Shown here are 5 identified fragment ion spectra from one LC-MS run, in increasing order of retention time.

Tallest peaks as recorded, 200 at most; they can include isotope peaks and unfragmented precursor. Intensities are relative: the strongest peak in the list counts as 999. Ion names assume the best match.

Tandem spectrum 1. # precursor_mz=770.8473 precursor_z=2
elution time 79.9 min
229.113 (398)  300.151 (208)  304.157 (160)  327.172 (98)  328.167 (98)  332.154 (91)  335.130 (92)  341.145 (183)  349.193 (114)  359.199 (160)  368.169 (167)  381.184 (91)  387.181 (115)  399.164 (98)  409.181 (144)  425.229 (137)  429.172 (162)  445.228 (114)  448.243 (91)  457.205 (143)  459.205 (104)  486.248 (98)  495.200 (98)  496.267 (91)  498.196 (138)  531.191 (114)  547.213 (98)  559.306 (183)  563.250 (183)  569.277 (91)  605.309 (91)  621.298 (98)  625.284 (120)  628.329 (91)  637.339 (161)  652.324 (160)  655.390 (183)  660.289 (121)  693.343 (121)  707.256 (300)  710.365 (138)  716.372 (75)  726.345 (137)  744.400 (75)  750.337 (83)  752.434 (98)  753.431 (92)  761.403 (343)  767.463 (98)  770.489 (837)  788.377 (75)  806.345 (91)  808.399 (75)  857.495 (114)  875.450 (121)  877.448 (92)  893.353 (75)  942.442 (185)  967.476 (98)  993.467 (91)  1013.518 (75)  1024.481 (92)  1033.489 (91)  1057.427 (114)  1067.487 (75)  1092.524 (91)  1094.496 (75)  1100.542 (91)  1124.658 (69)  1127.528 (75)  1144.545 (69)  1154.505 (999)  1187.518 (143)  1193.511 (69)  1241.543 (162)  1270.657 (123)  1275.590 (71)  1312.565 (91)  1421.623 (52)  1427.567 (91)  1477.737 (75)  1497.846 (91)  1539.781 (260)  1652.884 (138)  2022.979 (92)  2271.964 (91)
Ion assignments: 300.151 is b3 | 349.193 is y3 | 387.181 is b4 | 726.345 is y6 | 942.442 is y8 | 1154.505 is y10 | 1241.543 is y11 | 1312.565 is y12
Shortlist:
- IDASPDSEYDVMAK | strong, 90%
Elemental formula: C65H101N15O26S
Calculated mass: 1539.6763 Da
Error: +2.4 ppm
Precursor neutral mass: 1539.680 Da
Order taken from the database: I1-D2, P5-D6, S7-E8, Y9-V11, M12-K14

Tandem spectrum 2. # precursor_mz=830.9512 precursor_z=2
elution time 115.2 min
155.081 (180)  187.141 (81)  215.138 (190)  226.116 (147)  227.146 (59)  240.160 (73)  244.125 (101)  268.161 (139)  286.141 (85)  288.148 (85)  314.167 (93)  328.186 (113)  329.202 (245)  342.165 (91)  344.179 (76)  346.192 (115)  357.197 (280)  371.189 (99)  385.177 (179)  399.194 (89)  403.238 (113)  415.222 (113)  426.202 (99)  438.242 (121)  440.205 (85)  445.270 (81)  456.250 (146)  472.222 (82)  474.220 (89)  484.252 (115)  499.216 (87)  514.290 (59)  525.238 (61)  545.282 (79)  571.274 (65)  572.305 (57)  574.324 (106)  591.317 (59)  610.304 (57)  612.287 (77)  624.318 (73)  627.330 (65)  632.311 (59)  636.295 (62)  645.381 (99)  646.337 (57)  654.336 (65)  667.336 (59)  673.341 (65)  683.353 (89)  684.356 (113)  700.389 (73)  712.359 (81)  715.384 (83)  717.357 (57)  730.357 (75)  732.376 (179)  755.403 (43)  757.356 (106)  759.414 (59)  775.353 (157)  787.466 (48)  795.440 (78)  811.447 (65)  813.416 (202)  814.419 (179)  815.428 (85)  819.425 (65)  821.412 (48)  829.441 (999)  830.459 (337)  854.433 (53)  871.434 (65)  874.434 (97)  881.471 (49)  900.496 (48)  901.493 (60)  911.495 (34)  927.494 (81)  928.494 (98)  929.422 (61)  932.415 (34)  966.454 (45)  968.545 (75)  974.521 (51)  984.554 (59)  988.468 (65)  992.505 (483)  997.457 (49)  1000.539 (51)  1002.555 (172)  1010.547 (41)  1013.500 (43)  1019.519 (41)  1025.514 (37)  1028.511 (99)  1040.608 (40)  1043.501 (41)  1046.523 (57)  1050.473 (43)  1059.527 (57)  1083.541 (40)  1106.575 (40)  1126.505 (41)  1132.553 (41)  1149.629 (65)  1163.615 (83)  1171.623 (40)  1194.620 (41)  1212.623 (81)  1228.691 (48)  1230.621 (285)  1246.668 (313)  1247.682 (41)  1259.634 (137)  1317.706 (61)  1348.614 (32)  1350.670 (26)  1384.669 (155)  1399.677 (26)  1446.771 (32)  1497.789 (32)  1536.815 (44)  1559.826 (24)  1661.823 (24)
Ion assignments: 187.141 is a2 | 215.138 is b2 | 344.179 is b3 | 415.222 is b4 | 645.381 is y6 | 715.384 is y14-NH3^2 | 813.416 is b8-H2O | 814.419 is b8-H2O M+1 | 815.428 is b8-H2O M+2 | 901.493 is y9 | 984.554 is y10-H2O | 1002.555 is y10 | 1149.629 is y11 | 1228.691 is y12-H2O | 1246.668 is y12 | 1247.682 is y12 M+1 | 1317.706 is y13 | 1446.771 is y14 | 1559.826 is y15
Shortlist:
- TLEAPFTAGQQIGTVK | strong, 90%
Elemental formula: C74H121N19O24
Calculated mass: 1659.8832 Da
Error: +2.8 ppm
Precursor neutral mass: 1659.888 Da
Order taken from the database: A8-Q10, Q11-K16

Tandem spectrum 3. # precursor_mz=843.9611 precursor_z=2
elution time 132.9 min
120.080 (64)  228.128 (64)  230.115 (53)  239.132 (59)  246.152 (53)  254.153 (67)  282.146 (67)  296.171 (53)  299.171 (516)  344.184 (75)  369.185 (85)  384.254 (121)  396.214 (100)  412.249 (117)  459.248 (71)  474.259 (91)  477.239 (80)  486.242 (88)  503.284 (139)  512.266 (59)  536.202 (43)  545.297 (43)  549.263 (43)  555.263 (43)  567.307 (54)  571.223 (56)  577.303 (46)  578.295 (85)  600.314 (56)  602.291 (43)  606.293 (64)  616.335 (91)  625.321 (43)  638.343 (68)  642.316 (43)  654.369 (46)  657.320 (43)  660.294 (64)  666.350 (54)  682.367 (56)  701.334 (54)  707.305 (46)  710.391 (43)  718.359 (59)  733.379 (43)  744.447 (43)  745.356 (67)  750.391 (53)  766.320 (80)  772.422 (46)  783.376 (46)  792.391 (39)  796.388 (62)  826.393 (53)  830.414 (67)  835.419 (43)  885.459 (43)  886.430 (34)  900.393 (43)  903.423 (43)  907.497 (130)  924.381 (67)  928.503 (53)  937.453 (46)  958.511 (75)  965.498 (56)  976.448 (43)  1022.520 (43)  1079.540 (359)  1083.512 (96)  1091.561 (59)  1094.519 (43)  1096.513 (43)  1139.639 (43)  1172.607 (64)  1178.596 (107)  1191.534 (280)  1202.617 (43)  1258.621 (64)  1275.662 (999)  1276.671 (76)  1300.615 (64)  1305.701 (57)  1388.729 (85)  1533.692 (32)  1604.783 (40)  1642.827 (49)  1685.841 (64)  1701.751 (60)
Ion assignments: 282.146 is b3-NH3 | 299.171 is b3 | 412.249 is b4 | 503.284 is y4 | 638.343 is y11^2 | 660.294 is int PVGDYQ | 744.447 is y6 | 750.391 is y13-NH3^2 | 907.497 is y7 | 1022.520 is y8 | 1079.540 is y9 | 1178.596 is y10 | 1258.621 is y11-NH3 | 1275.662 is y11 | 1276.671 is y11 M+1 | 1388.729 is y12
Shortlist:
- LGQLPVGDYQLQLSR | very strong, 99%
Elemental formula: C75H123N21O23
Calculated mass: 1685.9101 Da
Error: -1.4 ppm
Precursor neutral mass: 1685.908 Da
Order taken from the database: L1-Q3, Q10-L11, Q12-R15

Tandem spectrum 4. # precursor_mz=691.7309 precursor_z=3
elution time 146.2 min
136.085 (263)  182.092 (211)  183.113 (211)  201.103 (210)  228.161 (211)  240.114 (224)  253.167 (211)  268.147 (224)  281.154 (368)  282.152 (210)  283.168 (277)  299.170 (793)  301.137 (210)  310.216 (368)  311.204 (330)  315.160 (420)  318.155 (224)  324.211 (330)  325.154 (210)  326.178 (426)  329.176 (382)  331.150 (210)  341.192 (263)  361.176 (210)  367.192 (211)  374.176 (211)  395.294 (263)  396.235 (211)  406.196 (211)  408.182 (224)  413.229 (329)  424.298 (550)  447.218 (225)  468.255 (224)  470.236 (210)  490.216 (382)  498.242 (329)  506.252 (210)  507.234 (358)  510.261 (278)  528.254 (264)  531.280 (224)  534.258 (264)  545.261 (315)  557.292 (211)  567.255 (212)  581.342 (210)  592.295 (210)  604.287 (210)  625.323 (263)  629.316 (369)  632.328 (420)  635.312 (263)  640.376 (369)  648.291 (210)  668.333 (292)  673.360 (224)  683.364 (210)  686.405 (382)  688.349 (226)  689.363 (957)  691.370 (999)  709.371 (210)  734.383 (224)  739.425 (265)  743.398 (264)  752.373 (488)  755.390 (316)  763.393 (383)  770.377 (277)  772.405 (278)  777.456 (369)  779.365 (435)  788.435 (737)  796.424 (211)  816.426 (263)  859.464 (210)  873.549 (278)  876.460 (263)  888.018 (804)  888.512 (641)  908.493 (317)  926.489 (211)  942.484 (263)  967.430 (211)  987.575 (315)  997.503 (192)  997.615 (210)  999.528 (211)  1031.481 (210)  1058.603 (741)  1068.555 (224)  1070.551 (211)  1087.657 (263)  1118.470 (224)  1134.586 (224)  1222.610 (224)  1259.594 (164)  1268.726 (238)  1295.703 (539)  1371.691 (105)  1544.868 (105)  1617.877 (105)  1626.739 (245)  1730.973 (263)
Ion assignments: 182.092 is b2-H2O | 299.170 is b3 | 361.176 is y3 | 531.280 is y5 | 632.328 is y6 | 689.363 is y7 | 788.435 is y8 | 888.018 is y17^2 | 987.575 is b9-NH3 | 1058.603 is b10-NH3 | 1268.726 is b12-NH3 | 1295.703 is y13
Shortlist:
- QAVPLLRPEAPIVGTGLEGR | strong, 90%
Elemental formula: C92H157N27O27
Calculated mass: 2072.1742 Da
Error: -1.6 ppm
Precursor neutral mass: 2072.171 Da
Order taken from the database: Q1-V3, P4-R7, P8-I12, G16-L17, E18-R20

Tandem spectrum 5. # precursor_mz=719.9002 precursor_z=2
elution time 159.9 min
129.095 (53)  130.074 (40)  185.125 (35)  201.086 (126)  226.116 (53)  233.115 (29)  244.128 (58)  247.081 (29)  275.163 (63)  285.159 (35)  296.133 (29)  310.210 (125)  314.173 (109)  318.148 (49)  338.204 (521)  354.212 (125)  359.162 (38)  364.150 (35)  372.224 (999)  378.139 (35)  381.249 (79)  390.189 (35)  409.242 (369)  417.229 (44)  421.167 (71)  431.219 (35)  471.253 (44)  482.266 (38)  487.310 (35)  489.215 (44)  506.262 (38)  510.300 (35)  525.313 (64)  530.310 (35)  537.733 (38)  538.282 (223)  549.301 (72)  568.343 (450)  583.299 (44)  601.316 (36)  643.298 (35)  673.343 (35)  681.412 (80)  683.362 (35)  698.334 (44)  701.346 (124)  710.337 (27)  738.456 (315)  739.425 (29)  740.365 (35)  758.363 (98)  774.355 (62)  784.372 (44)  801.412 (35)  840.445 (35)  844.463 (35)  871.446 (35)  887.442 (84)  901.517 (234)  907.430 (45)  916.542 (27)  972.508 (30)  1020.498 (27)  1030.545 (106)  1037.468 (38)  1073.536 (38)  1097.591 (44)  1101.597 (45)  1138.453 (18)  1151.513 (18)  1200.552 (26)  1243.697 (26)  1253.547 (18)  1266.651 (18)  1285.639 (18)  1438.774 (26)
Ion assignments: 185.125 is int LA | 201.086 is int AE | 226.116 is int PAG | 310.210 is a3 | 338.204 is b3 | 354.212 is y4-H2O | 364.150 is int AEY | 372.224 is y4 | 381.249 is a4 | 409.242 is b4 | 421.167 is int AEYG | 538.282 is b5 | 568.343 is y6 | 681.412 is y7 | 701.346 is b6 | 738.456 is y8 | 740.365 is b7-H2O | 758.363 is b7 | 871.446 is b8 | 901.517 is y9 | 1030.545 is y10 | 1101.597 is y11
Shortlist:
- [Gln->pyro-Glu]-QLLAEYGIPVPAGK | very strong, 99%
Elemental formula: C68H107N15O19
Calculated mass: 1437.7868 Da
Error: -0.6 ppm
Precursor neutral mass: 1437.786 Da
Order taken from the database: Q1-L3, P9-V10, P11-K14

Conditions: Digestion protease: trypsin. These spectra were measured on TripleTOF 5600.